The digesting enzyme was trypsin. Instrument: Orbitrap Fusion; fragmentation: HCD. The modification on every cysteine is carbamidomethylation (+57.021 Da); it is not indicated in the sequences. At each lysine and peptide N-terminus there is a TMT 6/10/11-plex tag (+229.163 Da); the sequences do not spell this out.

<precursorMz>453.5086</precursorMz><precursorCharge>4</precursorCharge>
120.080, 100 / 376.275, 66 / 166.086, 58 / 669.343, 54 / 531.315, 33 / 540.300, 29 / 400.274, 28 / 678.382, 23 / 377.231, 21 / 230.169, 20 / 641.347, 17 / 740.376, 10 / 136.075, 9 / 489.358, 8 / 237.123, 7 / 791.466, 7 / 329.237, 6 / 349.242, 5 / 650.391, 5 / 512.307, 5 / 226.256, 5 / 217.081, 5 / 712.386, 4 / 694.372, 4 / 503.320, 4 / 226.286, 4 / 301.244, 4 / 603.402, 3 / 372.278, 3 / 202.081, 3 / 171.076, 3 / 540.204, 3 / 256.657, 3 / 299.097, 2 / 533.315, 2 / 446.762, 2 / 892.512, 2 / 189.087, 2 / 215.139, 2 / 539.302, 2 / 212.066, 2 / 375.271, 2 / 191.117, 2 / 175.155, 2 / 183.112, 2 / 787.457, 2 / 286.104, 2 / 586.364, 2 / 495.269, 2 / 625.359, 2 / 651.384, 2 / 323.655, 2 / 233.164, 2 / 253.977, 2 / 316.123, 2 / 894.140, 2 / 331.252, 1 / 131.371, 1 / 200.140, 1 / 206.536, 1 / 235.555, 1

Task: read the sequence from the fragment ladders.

For precursor m/z 453.5086 and charge 4+: neutral mass 1810.005 Da.

Beginning at water plus a proton (19.018), read the y ions from the C-terminus:
y1 376.275: +357.257 = K(+229.16)
y2 489.358: +113.083 = L/I
y3 603.402: +114.044 = N
Intact peptide (MH+) less the final y ion: 1207.61 = a gap, left open

b ladder, read from the N-terminal end, beginning with a proton (1.007):
b1 329.237: +328.230 = V with the terminal +229.16
b2 400.274: +71.037 = A
b3 531.315: +131.041 = M
b4 678.382: +147.067 = F
b5 791.466: +113.084 = L/I
b6 892.512: +101.046 = T

Joining the ladders at b 892.512 and y 603.402: 316.11 = a gap, left open

Reading, N- to C-terminus: VAMFLT<gap 316.11>NLK (unresolved stretches are given as masses). L is written for L/I.

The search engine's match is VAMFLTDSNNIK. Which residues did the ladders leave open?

316.11 = DSN (calculated 316.102)
Its calculated mass is 1810.006 Da, and the precursor gives 1810.005.

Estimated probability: 99%
Peaks accounted for: imm F = 120.080; y1 = 376.275; b3 = 531.315; b2 = 400.274; b4 = 678.382; whole tag = 230.169; y2 = 489.358; b5 = 791.466; b1 = 329.237; a4 = 650.391; int(TD) = 217.081; a3 = 503.320; a1 = 301.244; y3 = 603.402; a2 = 372.278; int(SN) = 202.081; b6 = 892.512; int(TD-CO) = 189.087; int(LT) = 215.139; int(SNN) = 316.123